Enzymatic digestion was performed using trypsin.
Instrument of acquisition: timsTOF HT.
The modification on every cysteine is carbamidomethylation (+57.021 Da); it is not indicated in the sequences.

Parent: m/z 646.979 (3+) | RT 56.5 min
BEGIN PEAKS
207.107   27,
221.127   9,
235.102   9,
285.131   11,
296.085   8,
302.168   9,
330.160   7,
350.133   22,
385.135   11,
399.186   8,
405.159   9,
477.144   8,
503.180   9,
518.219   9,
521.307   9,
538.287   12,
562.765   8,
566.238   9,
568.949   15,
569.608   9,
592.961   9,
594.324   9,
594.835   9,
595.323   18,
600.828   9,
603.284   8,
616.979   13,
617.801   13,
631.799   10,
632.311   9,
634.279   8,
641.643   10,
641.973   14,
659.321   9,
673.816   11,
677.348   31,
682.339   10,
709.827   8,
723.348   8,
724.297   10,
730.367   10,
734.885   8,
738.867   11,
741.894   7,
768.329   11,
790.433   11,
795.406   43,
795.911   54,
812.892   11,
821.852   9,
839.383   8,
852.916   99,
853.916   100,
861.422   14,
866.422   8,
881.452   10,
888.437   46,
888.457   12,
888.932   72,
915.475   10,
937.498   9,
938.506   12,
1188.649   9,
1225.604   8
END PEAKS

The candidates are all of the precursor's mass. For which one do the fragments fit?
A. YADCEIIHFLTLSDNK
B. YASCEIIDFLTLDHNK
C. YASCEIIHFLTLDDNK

Chosen: A (YADCEIIHFLTLSDNK).

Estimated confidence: 0.99
Identified fragments: 350.133: b3, 568.949: y14+++, 594.324: y10++, 631.799: b10++, 677.348: y6, 738.867: b12++, 790.433: y7, 795.406: y13++, 795.911: y13++ isotope, 852.916: y14++, 888.437: y15++, 888.932: y15++ isotope, 937.498: y8